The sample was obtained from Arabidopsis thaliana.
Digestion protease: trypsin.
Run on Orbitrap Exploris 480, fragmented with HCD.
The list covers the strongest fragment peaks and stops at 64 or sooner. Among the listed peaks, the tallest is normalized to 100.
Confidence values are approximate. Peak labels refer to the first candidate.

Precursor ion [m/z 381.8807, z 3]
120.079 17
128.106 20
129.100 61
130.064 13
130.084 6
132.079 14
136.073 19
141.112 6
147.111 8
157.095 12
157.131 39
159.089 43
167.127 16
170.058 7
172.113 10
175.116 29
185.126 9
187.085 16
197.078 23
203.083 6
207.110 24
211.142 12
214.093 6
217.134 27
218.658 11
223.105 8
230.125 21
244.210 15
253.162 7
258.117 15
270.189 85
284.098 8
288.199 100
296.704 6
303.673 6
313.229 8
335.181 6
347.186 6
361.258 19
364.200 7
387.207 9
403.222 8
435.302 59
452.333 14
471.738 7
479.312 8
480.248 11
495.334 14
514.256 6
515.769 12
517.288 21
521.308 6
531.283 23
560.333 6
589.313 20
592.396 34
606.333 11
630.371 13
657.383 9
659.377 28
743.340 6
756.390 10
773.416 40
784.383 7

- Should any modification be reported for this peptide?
  Modifications to report: none.

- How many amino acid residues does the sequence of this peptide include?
  Residues: 9.

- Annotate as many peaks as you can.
  157.131,a2
159.089,immonium W
175.116,y1
185.126,b2
270.189,y2-H2O
288.199,y2
387.207,y6++
403.222,y3
471.738,y7-NH3++
480.248,y7++
514.256,y4-NH3
515.769,y8++
531.283,y4
659.377,y5
756.390,y6-NH3
773.416,y6

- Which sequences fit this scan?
  LAWNKQDLR
Conf.: 0.99

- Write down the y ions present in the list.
  y1, y2, y3, y4, y5, y6, y7 and y8.

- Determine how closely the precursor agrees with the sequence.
  With a calculated m/z of 381.8805, the error comes to +0.5 ppm.